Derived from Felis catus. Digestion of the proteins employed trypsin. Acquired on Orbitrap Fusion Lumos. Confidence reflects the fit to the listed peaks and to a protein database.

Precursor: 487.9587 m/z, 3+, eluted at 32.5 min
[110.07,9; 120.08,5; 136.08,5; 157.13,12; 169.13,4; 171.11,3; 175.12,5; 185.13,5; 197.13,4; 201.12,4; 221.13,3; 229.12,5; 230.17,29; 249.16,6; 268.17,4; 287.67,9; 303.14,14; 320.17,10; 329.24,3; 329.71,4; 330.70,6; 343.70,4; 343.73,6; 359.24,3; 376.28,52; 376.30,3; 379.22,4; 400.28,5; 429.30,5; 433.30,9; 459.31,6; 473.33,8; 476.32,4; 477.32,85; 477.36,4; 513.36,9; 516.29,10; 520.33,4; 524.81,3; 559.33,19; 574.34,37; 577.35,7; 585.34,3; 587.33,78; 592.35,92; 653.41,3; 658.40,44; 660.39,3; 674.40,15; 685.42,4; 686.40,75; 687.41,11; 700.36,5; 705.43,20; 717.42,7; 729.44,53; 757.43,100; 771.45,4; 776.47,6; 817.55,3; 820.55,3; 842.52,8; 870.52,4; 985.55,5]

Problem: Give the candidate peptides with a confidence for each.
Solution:
1. YRPVAVALDTK(tmt) [firm]

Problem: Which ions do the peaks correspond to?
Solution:
  376.28 y1+
  477.32 y2+
  592.35 y3+
  705.43 y4+
  776.47 y5+
  320.17 b2+
  516.29 b4+
  587.33 b5+
  686.40 b6+
  343.70 b6++
  757.43 b7+
  379.22 b7++
  870.52 b8+
  985.55 b9+
  459.31 y2-H2O+
  574.34 y3-H2O+
  287.67 y3-H2O++
  303.14 b2-NH3+
  559.33 a5+
  658.40 a6+
  729.44 a7+
  842.52 a8+
  157.13 internal AL-CO
  169.13 internal PV-CO
  171.11 internal VA
  185.13 internal AL
  197.13 internal PV
  201.12 internal LD-CO
  229.12 internal LD
  268.17 internal PVA
  136.08 Y immonium
  230.17 whole tag

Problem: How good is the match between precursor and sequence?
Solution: Since the calculated m/z is 487.9591, the error works out to -0.8 ppm.

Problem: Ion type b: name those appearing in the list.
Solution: b2, b4, b5, b6, b7, b8 and b9.